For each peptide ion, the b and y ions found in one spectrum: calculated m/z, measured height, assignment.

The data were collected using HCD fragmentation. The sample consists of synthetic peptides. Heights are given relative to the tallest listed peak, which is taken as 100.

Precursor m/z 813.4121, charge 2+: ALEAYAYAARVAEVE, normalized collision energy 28
148.0604	33	y1
185.1284	69	b2
247.1288	59	y2
314.1711	66	b3
376.1714	9	y3
385.2082	56	b4
447.2086	5	y4
504.2614	2	y9^2
540.7773	18	b10^2
546.2770	5	y5
548.2715	24	b5
590.3115	10	b11^2
619.3086	29	b6
625.8300	6	b12^2
690.3513	12	b13^2
702.3781	26	y6
739.8856	2	b14^2
773.4152	39	y7
782.3719	9	b7
844.4523	62	y8
853.4091	6	b8
924.4462	3	b9
1007.5156	94	y9
1078.5527	100	y10
1080.5472	21	b10
1179.6157	15	b11
1241.6161	54	y11
1250.6528	29	b12
1312.6532	29	y12
1379.6954	48	b13
1441.6958	12	y13
1478.7638	4	b14

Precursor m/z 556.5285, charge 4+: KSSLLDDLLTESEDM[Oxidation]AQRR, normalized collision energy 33
175.1190	19	y1
216.1343	2	b2
265.6615	1	y4^2
303.1663	2	b3
322.6843	1	b6^2
339.1792	15	y5^2
380.1978	2	b7^2
396.6927	5	y6^2
413.5192	1	y10^3
416.2504	11	b4
436.7398	1	b8^2
451.2139	1	y11^3
461.2140	3	y7^2
504.7300	31	y8^2
529.3344	9	b5
543.8057	2	b10^2
569.2513	27	y9^2
608.3270	3	b11^2
619.7751	100	y10^2
676.3171	34	y11^2
732.8592	2	y12^2
759.3883	37	b7
790.3727	2	y13^2
847.8862	2	y14^2
872.4724	22	b8
985.5565	4	b9

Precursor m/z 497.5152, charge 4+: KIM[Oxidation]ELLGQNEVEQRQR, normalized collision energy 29
175.1190	8	y1
294.1722	4	y4^2
303.1775	2	y2
316.1778	4	b5^2
358.6935	5	y5^2
408.2278	12	y6^2
452.9041	2	y11^3
472.7491	12	y7^2
518.2643	23	b4
529.7705	61	y8^2
587.3372	3	y4
593.7998	17	y9^2
620.3195	5	y15^3
622.3105	100	y10^2
631.3484	44	b5
678.8525	17	y11^2
744.4324	9	b6
801.4539	4	b7

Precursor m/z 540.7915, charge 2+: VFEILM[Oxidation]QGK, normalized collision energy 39
147.1128	100	y1
204.1343	24	y2
247.1441	41	b2
332.1928	26	y3
376.1867	26	b3
479.2282	32	y4
592.3123	27	y5
705.3964	30	y6
834.4390	27	y7

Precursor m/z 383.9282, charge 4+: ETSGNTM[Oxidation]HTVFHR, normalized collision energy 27
175.1190	51	y1
230.1268	7	y3^2
266.1453	5	y6^3
312.1779	48	y2
330.1848	11	y5^2
348.8396	8	y8^3
386.8539	7	y9^3
398.7143	52	y6^2
405.8611	15	y10^3
434.8718	6	y11^3
459.2463	100	y3
472.2320	24	y7^2
522.7558	60	y8^2
558.3147	33	y4
579.7773	40	y9^2
608.2880	41	y10^2
651.8040	5	y11^2
659.3624	44	y5
796.4213	27	y6